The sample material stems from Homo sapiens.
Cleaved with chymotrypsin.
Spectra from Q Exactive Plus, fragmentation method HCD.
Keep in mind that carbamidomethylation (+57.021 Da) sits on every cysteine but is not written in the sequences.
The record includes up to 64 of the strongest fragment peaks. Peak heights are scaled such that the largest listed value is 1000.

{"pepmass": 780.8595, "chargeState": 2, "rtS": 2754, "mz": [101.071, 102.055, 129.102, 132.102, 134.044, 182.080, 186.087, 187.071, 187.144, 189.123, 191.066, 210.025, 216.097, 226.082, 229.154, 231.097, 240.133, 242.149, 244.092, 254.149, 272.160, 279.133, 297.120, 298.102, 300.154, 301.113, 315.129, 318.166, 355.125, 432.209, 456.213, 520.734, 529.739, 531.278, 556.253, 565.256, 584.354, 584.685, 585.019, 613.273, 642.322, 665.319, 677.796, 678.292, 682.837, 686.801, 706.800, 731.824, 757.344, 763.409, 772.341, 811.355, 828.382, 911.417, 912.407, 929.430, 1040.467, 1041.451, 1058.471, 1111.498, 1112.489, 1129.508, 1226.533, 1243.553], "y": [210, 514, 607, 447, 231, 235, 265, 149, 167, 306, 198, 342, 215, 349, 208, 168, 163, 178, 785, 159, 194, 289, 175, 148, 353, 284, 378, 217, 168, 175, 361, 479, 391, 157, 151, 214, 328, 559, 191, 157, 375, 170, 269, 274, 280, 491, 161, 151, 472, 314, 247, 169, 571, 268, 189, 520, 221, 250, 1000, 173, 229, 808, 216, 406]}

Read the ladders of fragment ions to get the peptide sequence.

Neutral precursor mass: 1559.704 Da, from m/z 780.8595 at charge 2+.

y series, read from the C-terminus, starting from water plus a proton (19.018):
y1 132.102: +113.084 = L/I
y2 189.123: +57.021 = G
y3 318.166: +129.043 = E
y4 432.209: +114.043 = N
Remaining mass between the last y ion and MH+: 1128.50 = a stretch of undetermined residues

b-ion ladder, read starting at the N-terminus, from a single proton (1.007):
b ion 642.322: +641.315 = a stretch of undetermined residues
b ion 757.344: +115.022 = D
b ion 828.382: +71.038 = A
b ion 929.430: +101.048 = T
b ion 1058.471: +129.041 = E
b ion 1129.508: +71.037 = A
b ion 1243.553: +114.045 = N
Remaining mass between the last b ion and MH+ - H2O: 299.15 = a gap that may be L/I + W (this step gives no order)

Result: {641.315}DATEANEGL, incomplete where a mass is shown. L is written for L/I.

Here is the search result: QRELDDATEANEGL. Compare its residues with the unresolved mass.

641.315 = QRELD (calculated 641.313)
Whole peptide: calculated 1559.706 Da, measured 1559.704.

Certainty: 0.99
Labelled peaks: {"101.07": "a1", "102.06": "imm. E", "132.10": "y1", "186.09": "internal-AN", "187.07": "internal-DA", "189.12": "y2", "216.10": "internal-NE-28", "226.08": "internal-NE-18", "231.10": "internal-TE", "244.09": "internal-NE", "297.12": "internal-EAN-18", "300.15": "y3-18", "301.11": "internal-NEG", "315.13": "internal-EAN", "318.17": "y3", "432.21": "y4", "456.21": "b8-18^2+", "520.73": "b9-18^2+", "529.74": "b9^2+", "556.25": "b10-18^2+", "565.26": "b10^2+", "613.27": "b11-18^2+", "642.32": "b5", "677.80": "b12-18^2+", "678.29": "b12-17^2+", "686.80": "b12^2+", "706.80": "b13-17^2+", "757.34": "b6", "772.34": "precursor-17^2+", "811.36": "b7-17", "828.38": "b7", "911.42": "b8-18", "912.41": "b8-17", "929.43": "b8", "1040.47": "b9-18", "1041.45": "b9-17", "1058.47": "b9", "1111.50": "b10-18", "1112.49": "b10-17", "1129.51": "b10", "1226.53": "b11-17", "1243.55": "b11"}